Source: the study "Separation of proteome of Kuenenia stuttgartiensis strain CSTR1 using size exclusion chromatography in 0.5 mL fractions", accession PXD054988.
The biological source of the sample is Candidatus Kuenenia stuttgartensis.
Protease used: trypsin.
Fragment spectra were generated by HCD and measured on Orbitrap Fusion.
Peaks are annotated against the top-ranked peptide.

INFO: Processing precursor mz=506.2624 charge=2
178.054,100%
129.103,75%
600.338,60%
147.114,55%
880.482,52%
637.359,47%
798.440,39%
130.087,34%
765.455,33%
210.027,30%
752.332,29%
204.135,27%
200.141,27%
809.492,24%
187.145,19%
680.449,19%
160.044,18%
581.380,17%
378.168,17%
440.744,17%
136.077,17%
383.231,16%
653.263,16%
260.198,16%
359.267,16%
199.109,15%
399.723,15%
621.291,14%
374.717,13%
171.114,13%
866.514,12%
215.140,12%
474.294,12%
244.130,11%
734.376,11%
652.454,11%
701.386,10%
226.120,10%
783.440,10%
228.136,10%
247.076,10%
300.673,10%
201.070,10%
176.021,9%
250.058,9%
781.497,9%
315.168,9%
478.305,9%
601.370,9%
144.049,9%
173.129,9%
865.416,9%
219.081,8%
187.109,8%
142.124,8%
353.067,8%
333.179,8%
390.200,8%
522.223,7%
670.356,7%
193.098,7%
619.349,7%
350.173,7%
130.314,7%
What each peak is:
mz,ion
147.114,y1
260.198,y2
359.267,y3
474.294,y4
637.359,y5
765.455,y6
383.231,y6 2+
880.482,y7
440.744,y7 2+
247.076,b2
653.263,b5
752.332,b6
865.416,b7
129.103,y1-H2O
130.087,y1-NH3
619.349,y5-H2O
374.717,y6-NH3 2+
219.081,a2
378.168,int YDV
522.223,int DKYD
136.077,imm. Y
Peptide candidates: {"MDKYDVIK": 0.99}
Modified residues: none
Calculated monoisotopic mass: 1010.5107 Da
Precursor mass error: -0.4 ppm
Share of listed intensity explained: 42%
Bonds covered: 7 of 7
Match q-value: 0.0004
Protein: Large ribosomal subunit protein uL23 (rplW, Q1Q136)
Residues: 1-8
Taxon: Kuenenia stuttgartiensis
Residues whose order the peaks leave open: none